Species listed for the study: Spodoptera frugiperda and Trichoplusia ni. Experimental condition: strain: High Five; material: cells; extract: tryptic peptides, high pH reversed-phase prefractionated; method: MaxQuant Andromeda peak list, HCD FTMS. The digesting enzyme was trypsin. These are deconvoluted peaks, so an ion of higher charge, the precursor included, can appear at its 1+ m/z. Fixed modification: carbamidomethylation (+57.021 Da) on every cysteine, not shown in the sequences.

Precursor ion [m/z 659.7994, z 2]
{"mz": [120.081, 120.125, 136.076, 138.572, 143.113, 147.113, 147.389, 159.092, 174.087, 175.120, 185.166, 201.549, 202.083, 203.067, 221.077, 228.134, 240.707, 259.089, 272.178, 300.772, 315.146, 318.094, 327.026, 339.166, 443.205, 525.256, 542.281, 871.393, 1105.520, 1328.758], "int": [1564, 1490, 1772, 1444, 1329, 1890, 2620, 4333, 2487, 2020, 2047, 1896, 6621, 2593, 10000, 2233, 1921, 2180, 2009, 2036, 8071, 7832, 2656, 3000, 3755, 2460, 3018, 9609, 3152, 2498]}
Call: WQQVAEEINSD
Conf.: near certain, 99%
PTMs: none; Calculated monoisotopic mass: 1317.5837 Da; Matched intensity: 63%; Bond coverage: 5 of 10; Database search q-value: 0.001; Source protein: Formin-binding protein 4-like (LOC113505807, A0A7E5WWB1); Measured neutral mass: 1317.584 Da; Residues whose order the peaks leave open: W1-Q2, A5-E7, I8-N9, S10-D11
Matched peaks: y2 at 221.077; b7 at 871.393; b2 at 315.146; y3-17 at 318.094; NS internal at 202.083; W immonium at 159.092; b3 at 443.205; b4 at 542.281; y2-18 at 203.067; NS-28 internal at 174.087; b4-17 at 525.256; QV internal at 228.134